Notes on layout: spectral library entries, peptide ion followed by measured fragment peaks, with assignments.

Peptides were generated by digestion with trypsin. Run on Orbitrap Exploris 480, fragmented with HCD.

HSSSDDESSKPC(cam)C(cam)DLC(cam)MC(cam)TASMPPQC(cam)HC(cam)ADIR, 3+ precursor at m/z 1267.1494
(110.071, 214) = imm. H
(140.835, 142)
(140.872, 215)
(140.908, 226)
(140.945, 95)
(140.960, 45)
(175.119, 148) = y1
(225.097, 250) = b2
(288.202, 869) = y2
(514.188, 136) = b5
(627.278, 744) = y10(2+)
(629.213, 166) = b6
(634.295, 66) = y5
(692.800, 59) = y11(2+)
(758.258, 103) = b7
(771.356, 78) = y6
(845.284, 61) = b8
(931.381, 76) = y7
(932.328, 87) = b9
(966.354, 133)
(967.342, 54)
(1042.410, 57) = b10-H2O
(1060.418, 367) = b10
(1079.376, 58)
(1104.453, 74) = y18(2+)
(1105.930, 48)
(1156.479, 150)
(1164.918, 89) = b20(2+)
(1192.790, 49)
(1193.464, 59)
(1199.426, 107) = b21-H2O(2+)
(1208.429, 122) = b21(2+)
(1221.798, 66)
(1236.502, 63)
(1252.476, 48)
(1253.549, 999) = y10
(1255.515, 277)
(1255.829, 72)
(1256.141, 72)
(1257.469, 50)
(1259.590, 68)
(1260.460, 52)
(1261.482, 361) = p-NH3(3+)
(1264.963, 122) = b22-H2O(2+)
(1265.453, 226) = b22-NH3(2+)
(1273.955, 152) = b22(2+)
(1274.455, 318) = b22(2+) iso1
(1275.936, 69)
(1370.525, 160) = y22(2+)
(1371.020, 365) = b24(2+)
(1384.588, 87) = y11
(1435.555, 75)
(1471.626, 100) = y12
(1522.101, 46)
(1542.661, 47) = y13
(1586.622, 62)
(1592.568, 48) = b14
(1643.753, 48)
(1644.137, 57)
(1749.105, 45)
(1756.616, 45) = b30(2+)
(1757.113, 255)
(1788.661, 61)
(1789.642, 73)
Est. probability: 0.99